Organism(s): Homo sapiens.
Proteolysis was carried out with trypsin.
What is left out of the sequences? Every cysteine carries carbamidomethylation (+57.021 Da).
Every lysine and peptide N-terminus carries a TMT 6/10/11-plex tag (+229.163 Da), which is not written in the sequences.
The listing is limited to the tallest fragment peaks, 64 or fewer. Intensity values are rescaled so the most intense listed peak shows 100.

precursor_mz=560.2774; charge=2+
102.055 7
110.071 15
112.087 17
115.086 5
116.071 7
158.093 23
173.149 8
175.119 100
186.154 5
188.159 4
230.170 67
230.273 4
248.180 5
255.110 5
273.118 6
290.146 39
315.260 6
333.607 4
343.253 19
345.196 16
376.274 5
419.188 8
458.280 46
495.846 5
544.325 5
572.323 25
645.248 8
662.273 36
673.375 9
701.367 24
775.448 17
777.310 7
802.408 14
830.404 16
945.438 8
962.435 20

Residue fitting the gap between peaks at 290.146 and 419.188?
Taking the difference yields 129.042, in agreement with glutamate (E), residue mass 129.043.

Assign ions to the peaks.
175.119: y1 | 290.146: y2 | 419.188: y3 | 662.273: y5 | 343.253: b1 | 458.280: b2 | 572.323: b3 | 701.367: b4 | 830.404: b5 | 945.438: b6 | 158.093: y1-NH3 | 273.118: y2-NH3 | 645.248: y5-NH3 | 315.260: a1 | 544.325: a3 | 673.375: a4 | 102.055: immonium E | 112.087: immonium R-NH3 | 230.170: cleaved tag

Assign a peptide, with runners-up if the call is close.
LDNEEDR [99%]

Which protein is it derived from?
G protein-coupled receptor kinase 3 (GRK3, P35626), residues 95 to 101.

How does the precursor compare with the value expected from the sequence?
The error is -0.4 ppm, given a calculated m/z of 560.2776.

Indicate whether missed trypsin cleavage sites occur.
There are none.

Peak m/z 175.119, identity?
At m/z 175.119: y1, corresponding to the last residue (R), charge 1+.